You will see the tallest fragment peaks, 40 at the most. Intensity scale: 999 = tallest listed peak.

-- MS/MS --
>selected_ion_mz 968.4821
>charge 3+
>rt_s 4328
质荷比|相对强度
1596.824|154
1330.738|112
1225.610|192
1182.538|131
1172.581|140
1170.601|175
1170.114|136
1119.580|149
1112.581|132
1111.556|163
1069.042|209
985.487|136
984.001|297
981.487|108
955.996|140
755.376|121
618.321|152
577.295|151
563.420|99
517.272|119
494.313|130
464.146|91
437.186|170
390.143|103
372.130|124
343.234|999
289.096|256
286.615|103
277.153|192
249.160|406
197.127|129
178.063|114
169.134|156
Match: LYC[+57.0215]QTTGLGGSAVAGHASDKIENMVPVK
Assignment confidence: 90%
Mods: carbamidomethylation on C3; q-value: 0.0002; Source protein: Cytochrome c oxidase assembly protein COX11, mitochondrial (COX11, Q9Y6N1); Measured neutral mass: 2902.424 Da; Residues the ladder does not order: L1-Y2, G7-L8, G9-V25, P26-K28
Labelled peaks: 343.234 (y3), 249.160 (a2), 984.001 (y20(2+)), 289.096 (internal C[+57.0215]Q), 1069.042 (y22(2+)), 277.153 (b2), 1225.610 (y25-NH3(2+)), 437.186 (b3), 169.134 (internal VP-CO), 1119.580 (y23(2+)), 1170.114 (y24(2+)), 197.127 (internal VP), 372.130 (internal C[+57.0215]QT-H2O), 390.143 (internal C[+57.0215]QT)

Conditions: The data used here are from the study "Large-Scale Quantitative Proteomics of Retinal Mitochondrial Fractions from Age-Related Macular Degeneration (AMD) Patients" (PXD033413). Biological source: Homo sapiens. The protease used was trypsin. What were the spectra measured on? Orbitrap Fusion Lumos.